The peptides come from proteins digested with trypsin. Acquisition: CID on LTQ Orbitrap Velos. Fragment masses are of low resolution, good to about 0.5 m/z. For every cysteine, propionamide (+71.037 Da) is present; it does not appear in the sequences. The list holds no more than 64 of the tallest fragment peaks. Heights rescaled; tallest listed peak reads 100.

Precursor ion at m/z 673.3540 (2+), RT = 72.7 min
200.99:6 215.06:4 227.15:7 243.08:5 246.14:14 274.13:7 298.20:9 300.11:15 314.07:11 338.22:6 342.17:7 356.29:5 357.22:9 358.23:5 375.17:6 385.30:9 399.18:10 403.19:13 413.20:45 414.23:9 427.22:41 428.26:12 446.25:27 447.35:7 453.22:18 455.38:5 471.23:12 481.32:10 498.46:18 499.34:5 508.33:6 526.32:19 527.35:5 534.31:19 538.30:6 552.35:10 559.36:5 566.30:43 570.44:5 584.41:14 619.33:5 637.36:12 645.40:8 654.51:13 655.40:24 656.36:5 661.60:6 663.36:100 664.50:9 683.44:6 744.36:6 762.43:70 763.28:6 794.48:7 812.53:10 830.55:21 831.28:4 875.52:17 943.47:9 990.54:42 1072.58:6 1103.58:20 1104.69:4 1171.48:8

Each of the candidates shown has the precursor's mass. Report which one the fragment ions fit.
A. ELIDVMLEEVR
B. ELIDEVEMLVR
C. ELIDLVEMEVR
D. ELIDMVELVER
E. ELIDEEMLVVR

C, i.e. ELIDLVEMEVR.

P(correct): 99%
Ion assignments:
- y5, 663.36
- y6, 762.43
- b5-H2O, 566.30
- y8, 990.54
- a6, 655.40
- y9, 1103.58
- y4, 534.31
- b4-H2O, 453.22
- y7, 875.52
- b5, 584.41
- y3, 403.19
- b4, 471.23
- y9 2+, 552.35
- b7, 812.53
- b8, 943.47
- y3-H2O, 385.30
- y5-H2O, 645.40
- b7-H2O, 794.48
- y2, 274.13
- y6 isotope, 763.28
- y6-H2O, 744.36
- b6, 683.44
- b9, 1072.58
- b3-H2O, 338.22
- b3, 356.29
- b2, 243.08
- a2, 215.06
- y9 isotope, 1104.69